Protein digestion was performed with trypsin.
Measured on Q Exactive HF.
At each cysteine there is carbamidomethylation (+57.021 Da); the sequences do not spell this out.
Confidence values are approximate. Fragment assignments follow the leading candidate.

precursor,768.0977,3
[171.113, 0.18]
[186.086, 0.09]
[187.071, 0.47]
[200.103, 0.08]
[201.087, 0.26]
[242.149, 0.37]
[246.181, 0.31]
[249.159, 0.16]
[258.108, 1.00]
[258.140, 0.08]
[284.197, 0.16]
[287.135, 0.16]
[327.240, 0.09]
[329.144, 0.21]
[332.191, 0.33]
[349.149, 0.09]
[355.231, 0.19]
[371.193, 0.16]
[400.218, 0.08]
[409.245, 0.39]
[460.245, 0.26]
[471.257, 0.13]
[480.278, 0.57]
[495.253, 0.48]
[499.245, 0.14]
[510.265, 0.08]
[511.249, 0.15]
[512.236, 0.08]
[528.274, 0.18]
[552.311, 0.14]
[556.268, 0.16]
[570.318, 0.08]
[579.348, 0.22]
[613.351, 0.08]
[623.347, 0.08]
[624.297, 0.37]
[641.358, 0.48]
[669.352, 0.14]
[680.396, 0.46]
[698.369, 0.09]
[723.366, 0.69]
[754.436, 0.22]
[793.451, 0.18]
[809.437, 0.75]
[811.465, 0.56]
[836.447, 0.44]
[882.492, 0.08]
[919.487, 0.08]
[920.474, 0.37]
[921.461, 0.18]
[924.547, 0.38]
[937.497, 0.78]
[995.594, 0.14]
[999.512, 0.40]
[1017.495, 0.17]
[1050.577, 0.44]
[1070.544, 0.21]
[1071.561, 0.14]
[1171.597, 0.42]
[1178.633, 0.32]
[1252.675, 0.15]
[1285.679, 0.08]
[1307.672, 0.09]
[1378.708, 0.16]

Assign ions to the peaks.
246.18 -> y2; 409.25 -> y3; 480.28 -> y4; 579.35 -> y5; 680.40 -> y6; 809.44 -> y7; 937.50 -> y8; 1050.58 -> y9; 1178.63 -> y11; 1307.67 -> y12; 1378.71 -> y13; 171.11 -> b2; 284.20 -> b3; 355.23 -> b4; 570.32 -> b6; 641.36 -> b7; 754.44 -> b8; 811.47 -> b9; 924.55 -> b10; 995.59 -> b11; 1252.68 -> b14; 332.19 -> y6-NH3++; 919.49 -> y8-H2O; 920.47 -> y8-NH3; 460.25 -> y8-H2O++; 552.31 -> b6-H2O; 623.35 -> b7-H2O; 793.45 -> b9-H2O; 327.24 -> a4; 187.07 -> int(EG); 200.10 -> int(QA); 201.09 -> int(AE); 242.15 -> int(LQ); 258.11 -> int(QE); 287.14 -> int(ASQ); 329.14 -> int(AEGA); 371.19 -> int(LQE); 400.22 -> int(IASQ)

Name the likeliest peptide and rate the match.
IGIASQALGIAEGALQETVAYVK [90%]

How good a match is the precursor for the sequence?
With a calculated m/z of 768.0933, the error comes to +5.8 ppm.

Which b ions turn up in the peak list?
b2, b3, b4, b6, b7, b8, b9, b10, b11 and b14.

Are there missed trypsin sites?
Missed cleavages: none.

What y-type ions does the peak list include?
y2, y3, y4, y5, y6, y7, y8, y9, y11, y12 and y13.